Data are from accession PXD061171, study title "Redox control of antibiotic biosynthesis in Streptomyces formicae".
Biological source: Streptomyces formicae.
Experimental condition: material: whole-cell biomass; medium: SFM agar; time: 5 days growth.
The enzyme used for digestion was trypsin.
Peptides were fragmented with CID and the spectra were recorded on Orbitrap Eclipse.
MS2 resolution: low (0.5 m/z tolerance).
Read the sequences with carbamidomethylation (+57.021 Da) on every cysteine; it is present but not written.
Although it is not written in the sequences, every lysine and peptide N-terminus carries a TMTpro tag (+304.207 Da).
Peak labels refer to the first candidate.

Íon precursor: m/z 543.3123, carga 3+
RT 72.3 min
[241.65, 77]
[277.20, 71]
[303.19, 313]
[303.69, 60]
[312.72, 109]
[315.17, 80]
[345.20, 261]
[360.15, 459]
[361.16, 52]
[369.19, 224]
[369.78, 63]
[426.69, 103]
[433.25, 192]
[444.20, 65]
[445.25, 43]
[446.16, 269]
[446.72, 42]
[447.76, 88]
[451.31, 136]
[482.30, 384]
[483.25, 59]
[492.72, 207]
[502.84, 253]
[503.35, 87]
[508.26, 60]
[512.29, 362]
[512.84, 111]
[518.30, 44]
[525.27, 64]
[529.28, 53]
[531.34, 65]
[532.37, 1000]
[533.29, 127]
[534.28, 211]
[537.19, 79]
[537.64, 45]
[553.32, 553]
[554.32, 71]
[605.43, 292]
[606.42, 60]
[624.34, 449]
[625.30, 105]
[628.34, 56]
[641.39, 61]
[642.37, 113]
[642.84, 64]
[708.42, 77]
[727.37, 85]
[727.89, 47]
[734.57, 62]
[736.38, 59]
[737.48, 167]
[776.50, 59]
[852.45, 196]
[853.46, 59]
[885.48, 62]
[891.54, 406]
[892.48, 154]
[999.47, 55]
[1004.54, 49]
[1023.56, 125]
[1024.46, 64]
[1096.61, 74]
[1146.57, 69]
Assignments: 345.20 -> y3+ +GLR, 482.30 -> y4+ +H, 241.65 -> y4++, 553.32 -> y5+ +A, 277.20 -> y5++, 624.34 -> y6+ +A, 312.72 -> y6++, 737.48 -> y7+ +L, 369.19 -> y7++, 852.45 -> y8+ +D, 426.69 -> y8++, 999.47 -> y9+ +F, 1096.61 -> y10+ +P, 433.25 -> b1+ +Q, 532.37 -> b2+ +V, 776.50 -> b4+ +PF, 891.54 -> b5+ +D, 1004.54 -> b6+ +L, 502.84 -> b6++, 1146.57 -> b8+ +AA, 642.37 -> b9++ +H, 727.37 -> b11++ +GL, 529.28 -> b7-H2O++, 483.25 -> y4+ isotope, 533.29 -> b2+ isotope, 554.32 -> y5+ isotope, 625.30 -> y6+ isotope, 853.46 -> y8+ isotope, 892.48 -> b5+ isotope
Peptide matches:
* QVPFDLAAHGLR: firm, 99%
PTMs: only the fixed ones; Molecular formula: C68[13C]7H119N19[15N]2O19; Precursor error: -1.0 ppm; Share of listed intensity explained: 58%; Backbone bonds with an ion: 10 of 11; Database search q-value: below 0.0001; Protein match: Galactokinase (galK, A0A291QA35); Position in protein: 197-208; Taxon: Streptomyces formicae; Precursor neutral mass: 1626.915 Da